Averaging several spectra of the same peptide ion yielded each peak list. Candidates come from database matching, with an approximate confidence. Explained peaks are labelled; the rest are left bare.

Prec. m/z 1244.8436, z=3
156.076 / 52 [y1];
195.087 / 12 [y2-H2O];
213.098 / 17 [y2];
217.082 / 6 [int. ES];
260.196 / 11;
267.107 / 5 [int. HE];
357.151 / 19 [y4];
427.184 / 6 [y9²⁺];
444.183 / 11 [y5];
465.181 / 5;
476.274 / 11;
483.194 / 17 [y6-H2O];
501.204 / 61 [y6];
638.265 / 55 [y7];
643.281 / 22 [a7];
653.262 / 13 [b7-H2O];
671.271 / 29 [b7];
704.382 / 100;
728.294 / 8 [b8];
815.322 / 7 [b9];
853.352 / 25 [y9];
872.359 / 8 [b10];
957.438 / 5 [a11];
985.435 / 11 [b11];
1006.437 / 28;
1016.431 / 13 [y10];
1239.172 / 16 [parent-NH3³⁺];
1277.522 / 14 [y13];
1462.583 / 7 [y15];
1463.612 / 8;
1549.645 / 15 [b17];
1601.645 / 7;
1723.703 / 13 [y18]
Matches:
#1 SSSSGQHGSGLGESSGFGHHESSSGQSSSYSQHGSGSGH [probable]
Order not fixed by the main ion series: S1-H7, G12-F17, G18-E21, G25-Q26, S31-Q32, G36-S37

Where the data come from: The sample originates from Homo sapiens. Ions fragmented via HCD.